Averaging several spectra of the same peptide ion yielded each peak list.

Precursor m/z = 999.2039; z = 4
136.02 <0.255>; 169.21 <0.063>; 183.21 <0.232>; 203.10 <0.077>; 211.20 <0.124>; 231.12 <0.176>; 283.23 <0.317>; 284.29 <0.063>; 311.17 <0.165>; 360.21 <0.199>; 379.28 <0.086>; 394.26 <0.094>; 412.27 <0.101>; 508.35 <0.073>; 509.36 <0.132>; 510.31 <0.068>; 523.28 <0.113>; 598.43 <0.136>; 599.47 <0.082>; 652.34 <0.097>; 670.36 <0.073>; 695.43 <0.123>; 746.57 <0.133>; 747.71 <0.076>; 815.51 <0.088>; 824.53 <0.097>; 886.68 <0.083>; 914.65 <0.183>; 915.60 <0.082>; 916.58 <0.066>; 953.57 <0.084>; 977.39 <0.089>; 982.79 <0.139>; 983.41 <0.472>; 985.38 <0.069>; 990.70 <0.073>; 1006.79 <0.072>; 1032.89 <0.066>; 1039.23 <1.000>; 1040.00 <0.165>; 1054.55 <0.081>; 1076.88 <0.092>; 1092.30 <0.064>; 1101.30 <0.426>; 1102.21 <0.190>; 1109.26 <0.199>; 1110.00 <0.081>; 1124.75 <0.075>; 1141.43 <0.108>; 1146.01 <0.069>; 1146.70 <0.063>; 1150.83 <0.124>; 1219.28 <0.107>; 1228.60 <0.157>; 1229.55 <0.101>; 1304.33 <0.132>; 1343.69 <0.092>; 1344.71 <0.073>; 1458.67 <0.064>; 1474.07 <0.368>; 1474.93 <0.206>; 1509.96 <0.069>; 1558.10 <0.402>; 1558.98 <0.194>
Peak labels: y4 509.36, y5 +W 695.43, y6 +E 824.53, y7 +E 953.57, y8 +T 1054.55, y9 +S 1141.43, y10 +S 1228.60, y11 +D 1343.69, y12 +D 1458.67, y19(2+) 1101.30, y20(2+) +V 1150.83, y21(2+) +H 1219.28, y23(2+) +GL 1304.33, y26(2+) +PIE 1474.07, y27(3+) +A 1006.79, y28(2+) +P 1558.10, y28(3+) 1039.23, y29(3+) +L 1076.88, y30(3+) +P 1109.26, b2 +YF 311.17, b3 +T 412.27, b5 +EE 670.36, b8 +PLP 977.39, b21(2+) 1146.70, b3-18 394.26, b4-18 523.28, b5-18 652.34, a2 283.23, immonium Y 136.02, y10 13C 1229.55, y11 13C 1344.71
Match: YFTEEPLPAPIEGLHVPASKDEDDDSSTEEWGNYR
Posterior probability: 99%
Mods: none
Formula: C176H253N43O64
Residues the ladder does not order: Y1-F2, P10-E12, G13-L14, P17-D21, E22-D23, G32-R35

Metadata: Derived from Zea mays. Fragmentation was carried out by HCD. Fragments were measured at unit resolution, so match them within 0.5 m/z.